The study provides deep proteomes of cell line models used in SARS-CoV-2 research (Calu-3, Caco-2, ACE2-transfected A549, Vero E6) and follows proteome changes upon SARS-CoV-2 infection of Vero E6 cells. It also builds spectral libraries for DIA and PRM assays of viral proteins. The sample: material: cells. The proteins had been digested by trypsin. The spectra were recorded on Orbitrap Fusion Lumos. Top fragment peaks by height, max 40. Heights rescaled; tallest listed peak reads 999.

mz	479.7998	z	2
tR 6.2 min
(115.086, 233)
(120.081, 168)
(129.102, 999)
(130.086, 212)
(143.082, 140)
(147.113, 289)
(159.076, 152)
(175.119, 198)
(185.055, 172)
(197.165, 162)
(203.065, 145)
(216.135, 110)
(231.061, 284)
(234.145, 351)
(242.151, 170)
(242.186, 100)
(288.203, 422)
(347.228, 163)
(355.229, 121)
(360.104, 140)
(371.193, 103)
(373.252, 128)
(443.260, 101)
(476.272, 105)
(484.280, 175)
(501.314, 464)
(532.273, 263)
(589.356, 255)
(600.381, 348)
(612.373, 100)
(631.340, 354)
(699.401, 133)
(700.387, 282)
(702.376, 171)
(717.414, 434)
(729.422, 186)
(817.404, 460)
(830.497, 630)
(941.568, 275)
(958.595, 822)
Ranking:
- KLIQELSK [45%]
- KLLQEISK [45%]
- KLQIELSK [5%]
Neutral mass: 957.585 Da
Fragment annotation (top candidate): 147.113 [y1], 234.145 [y2], 347.228 [y3], 476.272 [y4], 717.414 [y6], 830.497 [y7], 242.186 [b2], 612.373 [b5], 129.102 [y1-H2O], 130.086 [y1-NH3], 216.135 [y2-H2O], 699.401 [y6-H2O], 700.387 [y6-NH3], 958.595 [precursor], 371.193 [int IQE], 484.280 [int LIQE]